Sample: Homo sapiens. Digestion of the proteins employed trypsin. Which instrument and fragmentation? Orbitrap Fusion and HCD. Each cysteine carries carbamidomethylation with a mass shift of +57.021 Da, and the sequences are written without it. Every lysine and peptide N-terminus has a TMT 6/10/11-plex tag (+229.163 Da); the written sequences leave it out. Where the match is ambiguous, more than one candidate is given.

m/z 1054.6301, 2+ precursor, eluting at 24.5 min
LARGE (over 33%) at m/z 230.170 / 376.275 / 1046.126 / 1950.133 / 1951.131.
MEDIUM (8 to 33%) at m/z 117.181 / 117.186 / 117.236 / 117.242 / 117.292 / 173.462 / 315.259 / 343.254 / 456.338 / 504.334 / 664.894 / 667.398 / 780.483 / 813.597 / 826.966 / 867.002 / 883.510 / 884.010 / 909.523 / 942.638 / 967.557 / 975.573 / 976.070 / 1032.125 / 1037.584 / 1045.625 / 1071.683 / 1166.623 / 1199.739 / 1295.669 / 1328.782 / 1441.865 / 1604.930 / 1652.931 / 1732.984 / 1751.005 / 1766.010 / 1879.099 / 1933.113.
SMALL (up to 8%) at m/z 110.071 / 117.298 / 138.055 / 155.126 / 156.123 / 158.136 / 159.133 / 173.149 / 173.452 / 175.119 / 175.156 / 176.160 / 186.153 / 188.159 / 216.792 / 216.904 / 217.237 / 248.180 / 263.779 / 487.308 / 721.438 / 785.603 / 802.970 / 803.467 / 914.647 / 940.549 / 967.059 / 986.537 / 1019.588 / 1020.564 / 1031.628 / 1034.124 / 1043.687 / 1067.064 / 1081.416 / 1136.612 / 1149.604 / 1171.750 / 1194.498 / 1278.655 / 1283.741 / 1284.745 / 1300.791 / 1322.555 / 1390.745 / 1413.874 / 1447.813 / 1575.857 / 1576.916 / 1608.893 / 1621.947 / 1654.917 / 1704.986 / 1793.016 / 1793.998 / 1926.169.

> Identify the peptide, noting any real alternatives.
ILKEEQELYQK
Probability: 99%

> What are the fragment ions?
[(230.170, "intact tag"), (315.259, "a(1)"), (343.254, "b(1)"), (376.275, "y(1)"), (456.338, "b(2)"), (487.308, "y(2)-NH3"), (504.334, "y(2)"), (664.894, "b(7)^2+"), (667.398, "y(3)"), (721.438, "b(8)^2+"), (780.483, "y(4)"), (785.603, "a(3)"), (802.970, "b(9)^2+"), (803.467, "b(9)^2+ iso1"), (813.597, "b(3)"), (826.966, "y(9)^2+"), (867.002, "b(10)^2+"), (883.510, "y(10)^2+"), (884.010, "y(10)^2+ iso1"), (909.523, "y(5)"), (914.647, "a(4)"), (942.638, "b(4)"), (1020.564, "y(6)-NH3"), (1037.584, "y(6)"), (1043.687, "a(5)"), (1045.625, "parent-H2O^2+"), (1046.126, "parent-NH3^2+"), (1071.683, "b(5)"), (1149.604, "y(7)-NH3"), (1166.623, "y(7)"), (1171.750, "a(6)"), (1199.739, "b(6)"), (1295.669, "y(8)"), (1300.791, "a(7)"), (1328.782, "b(7)"), (1413.874, "a(8)"), (1441.865, "b(8)"), (1604.930, "b(9)"), (1652.931, "y(9)"), (1704.986, "a(10)"), (1732.984, "b(10)"), (1766.010, "y(10)")]

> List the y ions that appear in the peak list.
y1, y2, y3, y4, y5, y6, y7, y8, y9 and y10.

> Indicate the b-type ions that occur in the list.
b1, b2, b3, b4, b5, b6, b7, b8, b9 and b10.